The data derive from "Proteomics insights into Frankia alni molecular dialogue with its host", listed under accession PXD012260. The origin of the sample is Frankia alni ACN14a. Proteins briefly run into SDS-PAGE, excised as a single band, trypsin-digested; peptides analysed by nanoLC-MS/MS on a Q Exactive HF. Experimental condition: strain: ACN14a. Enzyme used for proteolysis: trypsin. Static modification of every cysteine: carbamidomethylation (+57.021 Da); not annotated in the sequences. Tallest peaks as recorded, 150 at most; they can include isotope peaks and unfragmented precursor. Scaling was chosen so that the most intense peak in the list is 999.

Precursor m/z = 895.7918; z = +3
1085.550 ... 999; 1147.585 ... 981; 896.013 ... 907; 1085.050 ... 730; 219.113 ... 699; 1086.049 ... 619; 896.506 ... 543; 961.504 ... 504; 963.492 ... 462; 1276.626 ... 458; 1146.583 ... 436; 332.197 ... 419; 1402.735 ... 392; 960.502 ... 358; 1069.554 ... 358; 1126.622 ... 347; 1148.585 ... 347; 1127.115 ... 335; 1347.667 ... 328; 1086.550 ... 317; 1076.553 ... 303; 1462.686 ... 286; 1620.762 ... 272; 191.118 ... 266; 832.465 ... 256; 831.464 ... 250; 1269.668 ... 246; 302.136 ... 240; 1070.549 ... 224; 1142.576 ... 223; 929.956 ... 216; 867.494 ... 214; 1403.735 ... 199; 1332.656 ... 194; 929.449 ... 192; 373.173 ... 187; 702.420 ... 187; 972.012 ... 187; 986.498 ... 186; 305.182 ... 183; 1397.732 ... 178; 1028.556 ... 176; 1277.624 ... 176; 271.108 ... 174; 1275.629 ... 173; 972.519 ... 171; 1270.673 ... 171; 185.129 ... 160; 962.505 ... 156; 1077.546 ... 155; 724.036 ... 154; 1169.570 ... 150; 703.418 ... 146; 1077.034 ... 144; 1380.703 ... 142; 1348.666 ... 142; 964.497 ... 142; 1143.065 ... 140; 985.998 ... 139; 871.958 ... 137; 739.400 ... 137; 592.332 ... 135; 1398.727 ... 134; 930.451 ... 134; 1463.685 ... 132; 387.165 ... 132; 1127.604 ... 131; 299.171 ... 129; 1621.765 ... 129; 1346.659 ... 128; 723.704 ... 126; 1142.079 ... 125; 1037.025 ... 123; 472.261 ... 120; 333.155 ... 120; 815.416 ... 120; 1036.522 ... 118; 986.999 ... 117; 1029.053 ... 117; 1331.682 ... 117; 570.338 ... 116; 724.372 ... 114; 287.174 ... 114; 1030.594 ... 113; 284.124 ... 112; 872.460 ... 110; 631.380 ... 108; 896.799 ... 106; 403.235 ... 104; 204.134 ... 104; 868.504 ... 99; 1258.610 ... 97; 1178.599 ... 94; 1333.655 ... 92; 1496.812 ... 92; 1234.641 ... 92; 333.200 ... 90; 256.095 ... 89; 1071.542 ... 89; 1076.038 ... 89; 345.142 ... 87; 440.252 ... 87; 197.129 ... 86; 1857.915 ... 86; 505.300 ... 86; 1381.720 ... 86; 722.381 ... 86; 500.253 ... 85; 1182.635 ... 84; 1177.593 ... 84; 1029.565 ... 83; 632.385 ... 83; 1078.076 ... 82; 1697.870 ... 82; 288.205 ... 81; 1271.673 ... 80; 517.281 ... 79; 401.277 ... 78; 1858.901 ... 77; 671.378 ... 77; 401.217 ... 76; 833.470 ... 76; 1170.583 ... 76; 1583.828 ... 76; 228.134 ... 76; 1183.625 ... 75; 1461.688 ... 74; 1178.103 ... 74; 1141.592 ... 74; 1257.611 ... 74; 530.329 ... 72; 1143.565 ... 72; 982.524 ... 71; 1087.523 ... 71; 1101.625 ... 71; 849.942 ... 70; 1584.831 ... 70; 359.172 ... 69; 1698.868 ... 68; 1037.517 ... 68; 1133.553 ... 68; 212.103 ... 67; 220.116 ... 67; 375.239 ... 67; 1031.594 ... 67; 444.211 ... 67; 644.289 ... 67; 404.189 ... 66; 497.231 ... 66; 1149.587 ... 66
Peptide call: FALANPTLCNSVQSISDKFSSLTGK 99%
Mods: only the fixed ones
Molecular formula: C117H189N31O39S
Precursor error: +2.1 ppm
Intensity explained: 38%
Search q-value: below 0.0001
Annotation: a2 at 191.118 | y2 at 204.134 | b2 at 219.113 | b2 isotope at 220.116 | y3-H2O at 287.174 | internal LAN at 299.171 | y3 at 305.182 | b3 at 332.197 | b3 isotope at 333.200 | a4 at 375.239 | b4 at 403.235 | b5-NH3 at 500.253 | y5 at 505.300 | b5 at 517.281 | y6 at 592.332 | y7-NH3 at 722.381 | y7 at 739.400 | y8 at 867.494 | y8 isotope at 868.504 | y17^2+ at 929.449 | y17^2+ isotope at 929.956 | y17^2+ 2nd isotope at 930.451 | y9 at 982.524 | y18^2+ at 985.998 | y18^2+ isotope at 986.498 | y18^2+ 2nd isotope at 986.999 | y19^2+ at 1036.522 | y19^2+ isotope at 1037.025 | y10 at 1069.554 | y10 isotope at 1070.549 | y20-H2O^2+ at 1076.038 | y20^2+ at 1085.050 | y20^2+ isotope at 1085.550 | y20^2+ 2nd isotope at 1086.049 | y20^2+ 3rd isotope at 1086.550 | y21-NH3^2+ at 1133.553 | y21^2+ at 1142.079 | y21^2+ isotope at 1142.576 | y22^2+ at 1177.593 | y22^2+ isotope at 1178.103 | y22^2+ 2nd isotope at 1178.599 | y11 at 1182.635 | y12 at 1269.668 | y12 isotope at 1270.673 | y12 2nd isotope at 1271.673 | y13-NH3 at 1380.703 | y13 at 1397.732 | y13 isotope at 1398.727 | y14 at 1496.812 | y15 at 1583.828 | y15 isotope at 1584.831 | y16 at 1697.870 | y16 isotope at 1698.868 | y17 at 1857.915